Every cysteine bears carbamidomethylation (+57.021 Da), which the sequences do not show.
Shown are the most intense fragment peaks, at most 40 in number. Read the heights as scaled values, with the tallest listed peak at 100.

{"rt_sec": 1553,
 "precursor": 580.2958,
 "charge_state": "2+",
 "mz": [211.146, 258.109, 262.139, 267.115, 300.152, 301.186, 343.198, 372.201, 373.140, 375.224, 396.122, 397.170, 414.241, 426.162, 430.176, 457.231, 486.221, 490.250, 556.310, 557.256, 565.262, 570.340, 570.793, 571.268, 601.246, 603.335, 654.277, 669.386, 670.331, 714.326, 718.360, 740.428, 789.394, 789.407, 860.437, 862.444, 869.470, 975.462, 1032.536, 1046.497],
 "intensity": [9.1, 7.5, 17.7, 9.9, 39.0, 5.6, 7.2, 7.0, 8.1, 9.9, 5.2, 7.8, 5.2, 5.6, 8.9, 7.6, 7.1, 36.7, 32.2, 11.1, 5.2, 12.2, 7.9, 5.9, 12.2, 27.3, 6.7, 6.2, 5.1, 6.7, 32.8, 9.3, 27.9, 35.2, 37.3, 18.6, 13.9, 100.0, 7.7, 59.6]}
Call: IADAADIDIDK, 99%
Modifications: none
Chemical formula: C49H82N12O20
Precursor mass error: +0.2 ppm
Matched intensity: 60%
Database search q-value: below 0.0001
Measured neutral mass: 1158.577 Da
Order not shown by the fragments: D10-K11
Assignments: y9 at 975.462, y10 at 1046.497, b3 at 300.152, y8 at 860.437, y4 at 490.250, y6 at 718.360, y7 at 789.394, y5 at 603.335, y2 at 262.139, b6 at 557.256, y3 at 375.224, DIDI internal at 457.231, ADA internal at 258.109

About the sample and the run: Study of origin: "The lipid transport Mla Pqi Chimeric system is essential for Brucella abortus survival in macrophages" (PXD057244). The sample derives from Brucella abortus. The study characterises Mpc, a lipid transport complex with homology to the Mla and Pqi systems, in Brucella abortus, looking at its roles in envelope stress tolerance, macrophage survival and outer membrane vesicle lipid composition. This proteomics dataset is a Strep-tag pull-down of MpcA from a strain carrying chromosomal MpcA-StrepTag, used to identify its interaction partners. The peptides come from proteins digested with trypsin. Run on timsTOF Pro.